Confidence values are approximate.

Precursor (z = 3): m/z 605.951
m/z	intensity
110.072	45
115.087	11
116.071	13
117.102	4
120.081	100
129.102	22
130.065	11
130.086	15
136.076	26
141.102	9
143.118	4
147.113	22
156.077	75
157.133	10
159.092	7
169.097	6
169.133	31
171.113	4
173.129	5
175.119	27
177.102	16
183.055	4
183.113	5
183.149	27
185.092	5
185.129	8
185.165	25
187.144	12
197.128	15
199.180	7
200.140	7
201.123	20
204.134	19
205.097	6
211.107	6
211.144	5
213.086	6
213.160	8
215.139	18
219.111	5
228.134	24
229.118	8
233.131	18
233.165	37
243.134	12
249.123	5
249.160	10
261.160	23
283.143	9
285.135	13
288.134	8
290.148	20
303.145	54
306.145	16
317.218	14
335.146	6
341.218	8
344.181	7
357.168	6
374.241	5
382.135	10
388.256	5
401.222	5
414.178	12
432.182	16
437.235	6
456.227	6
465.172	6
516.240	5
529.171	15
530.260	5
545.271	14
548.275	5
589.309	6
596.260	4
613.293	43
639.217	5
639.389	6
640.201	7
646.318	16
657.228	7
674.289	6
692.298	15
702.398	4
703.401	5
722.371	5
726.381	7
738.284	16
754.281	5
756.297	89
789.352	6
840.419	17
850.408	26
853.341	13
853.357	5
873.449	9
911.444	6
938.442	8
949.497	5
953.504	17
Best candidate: VQM(ox)HEDPIGFTLEFH [strong, 95%]
Elemental formula: C82H118N20O25S
Calculated mass: 1814.8298 Da
Share of listed intensity explained: 40%
Backbone bonds with an ion: 8 of 14
Specificity: one end was not made by the enzyme
Residues the ladder does not order: V1-Q2, M3-D6, G9-F10, L12-E13
Annotation: 156.077 -> y1+, 303.145 -> y2+, 545.271 -> y4+, 646.318 -> y5+, 850.408 -> y7+, 228.134 -> b2+, 756.297 -> b6+, 853.357 -> b7+, 285.135 -> y2-H2O+, 414.178 -> y3-H2O+, 211.107 -> b2-NH3+, 692.298 -> b6-CH4SO+, 738.284 -> b6-H2O+, 789.352 -> b7-CH4SO+, 200.140 -> a2+, 288.134 -> internal-GFT-H2O, 306.145 -> internal-GFT, 344.181 -> internal-TLE, 382.135 -> internal-HED, 529.171 -> internal-M(ox)HED, 110.072 -> immonium H, 120.081 -> immonium F

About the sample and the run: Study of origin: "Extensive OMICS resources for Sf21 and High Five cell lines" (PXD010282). The study covers Spodoptera frugiperda and Trichoplusia ni. Cleaved with trypsin. Where isotope peaks gave a fragment's charge, it was converted to its singly charged m/z.